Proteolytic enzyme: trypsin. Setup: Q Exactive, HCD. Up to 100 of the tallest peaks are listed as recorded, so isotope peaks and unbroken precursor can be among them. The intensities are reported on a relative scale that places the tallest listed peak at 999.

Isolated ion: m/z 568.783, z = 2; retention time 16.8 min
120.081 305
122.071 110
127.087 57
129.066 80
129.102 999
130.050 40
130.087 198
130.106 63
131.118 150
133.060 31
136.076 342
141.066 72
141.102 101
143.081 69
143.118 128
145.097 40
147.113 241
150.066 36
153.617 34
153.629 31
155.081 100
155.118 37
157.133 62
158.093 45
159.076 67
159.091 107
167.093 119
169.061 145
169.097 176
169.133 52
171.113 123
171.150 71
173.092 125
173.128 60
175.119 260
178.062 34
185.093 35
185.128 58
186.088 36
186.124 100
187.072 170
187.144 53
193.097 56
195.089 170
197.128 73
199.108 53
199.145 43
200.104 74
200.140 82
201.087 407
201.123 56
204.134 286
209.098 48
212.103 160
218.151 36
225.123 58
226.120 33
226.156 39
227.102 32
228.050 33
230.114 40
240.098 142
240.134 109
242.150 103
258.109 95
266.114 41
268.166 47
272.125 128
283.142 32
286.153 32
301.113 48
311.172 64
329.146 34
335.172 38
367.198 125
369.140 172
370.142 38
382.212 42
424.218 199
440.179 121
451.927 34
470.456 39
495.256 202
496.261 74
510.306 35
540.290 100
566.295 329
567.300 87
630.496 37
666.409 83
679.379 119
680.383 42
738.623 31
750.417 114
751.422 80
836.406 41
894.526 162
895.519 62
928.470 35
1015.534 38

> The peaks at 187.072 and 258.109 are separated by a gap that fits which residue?
The separation is 71.037, consistent with alanine (A) at residue mass 71.037.

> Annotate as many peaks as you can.
- 147.113: y1+
- 204.134: y2+
- 367.198: y3+
- 424.218: y4+
- 495.256: y5+
- 566.295: y6+
- 679.379: y7+
- 750.417: y8+
- 187.072: b2+
- 258.109: b3+
- 129.102: y1-H2O+
- 130.087: y1-NH3+
- 186.124: y2-H2O+
- 169.061: b2-H2O+
- 240.098: b3-H2O+
- 369.140: b4-H2O+
- 440.179: b5-H2O+
- 159.076: a2+
- 230.114: a3+
- 200.104: int(AAG)
- 272.125: int(AEA)
- 329.146: int(GAEA)
- 136.076: Y immonium
- 130.106: y1-H2O+ iso1
- 370.142: b4-H2O+ iso1
- 496.261: y5+ iso1
- 567.300: y6+ iso1
- 680.383: y7+ iso1
- 751.422: y8+ iso1

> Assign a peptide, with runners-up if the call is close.
1. EGAEAIAAGYGK - high

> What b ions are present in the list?
b2 and b3.

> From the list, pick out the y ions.
y1, y2, y3, y4, y5, y6, y7 and y8.

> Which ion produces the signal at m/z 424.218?
m/z 424.218 is identified as y4+, representing the last 4 residues (GYGK), charge 1+.